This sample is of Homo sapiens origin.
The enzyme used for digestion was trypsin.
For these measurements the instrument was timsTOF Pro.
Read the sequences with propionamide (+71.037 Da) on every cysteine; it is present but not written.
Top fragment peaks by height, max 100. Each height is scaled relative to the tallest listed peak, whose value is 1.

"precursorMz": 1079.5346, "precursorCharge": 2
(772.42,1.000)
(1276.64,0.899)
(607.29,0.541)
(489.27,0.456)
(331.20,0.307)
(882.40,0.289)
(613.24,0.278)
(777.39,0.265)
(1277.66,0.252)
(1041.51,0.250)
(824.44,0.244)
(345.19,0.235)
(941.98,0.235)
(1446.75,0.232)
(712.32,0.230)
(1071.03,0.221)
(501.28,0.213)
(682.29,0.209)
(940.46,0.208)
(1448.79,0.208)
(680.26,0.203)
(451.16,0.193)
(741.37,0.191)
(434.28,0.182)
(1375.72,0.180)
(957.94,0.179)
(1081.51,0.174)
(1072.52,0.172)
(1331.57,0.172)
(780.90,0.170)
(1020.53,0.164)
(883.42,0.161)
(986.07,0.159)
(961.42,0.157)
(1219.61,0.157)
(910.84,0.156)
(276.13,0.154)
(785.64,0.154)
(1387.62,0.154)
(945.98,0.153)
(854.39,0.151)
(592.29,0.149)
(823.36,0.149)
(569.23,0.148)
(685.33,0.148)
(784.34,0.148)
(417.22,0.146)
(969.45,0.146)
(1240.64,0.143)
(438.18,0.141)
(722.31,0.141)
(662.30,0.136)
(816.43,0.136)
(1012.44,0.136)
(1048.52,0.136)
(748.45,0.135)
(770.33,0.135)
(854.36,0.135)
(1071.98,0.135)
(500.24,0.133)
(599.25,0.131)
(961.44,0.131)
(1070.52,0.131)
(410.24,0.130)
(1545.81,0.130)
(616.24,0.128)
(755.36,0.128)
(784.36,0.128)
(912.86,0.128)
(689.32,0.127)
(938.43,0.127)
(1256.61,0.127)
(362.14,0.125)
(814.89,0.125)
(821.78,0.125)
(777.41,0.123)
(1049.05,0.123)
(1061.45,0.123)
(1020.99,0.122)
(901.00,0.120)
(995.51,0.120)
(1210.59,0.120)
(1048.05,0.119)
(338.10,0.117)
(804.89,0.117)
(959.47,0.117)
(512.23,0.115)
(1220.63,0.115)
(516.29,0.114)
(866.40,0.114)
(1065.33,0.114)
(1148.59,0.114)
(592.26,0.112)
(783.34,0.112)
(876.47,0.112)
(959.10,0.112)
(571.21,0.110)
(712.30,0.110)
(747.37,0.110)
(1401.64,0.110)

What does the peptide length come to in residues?
The peptide is 20 residues long.

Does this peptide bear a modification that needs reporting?
None.

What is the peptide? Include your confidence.
FQYCVAVGAQTFPSVSAPSK
ID confidence: high, 99%
Not ruled out: nothing close

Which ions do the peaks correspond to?
b2 = 276.13, y3 = 331.20, y5 = 489.27, b4 = 613.24, b5 = 712.32, y8 = 772.42, b6 = 783.34, b7 = 882.40, y18 2+ = 941.98, y10 = 1020.53, precursor-H2O 2+ = 1070.52, precursor-NH3 2+ = 1071.03, y11 = 1148.59, y12 = 1219.61, y13 = 1276.64, y14 = 1375.72, y15 = 1446.75, y16 = 1545.81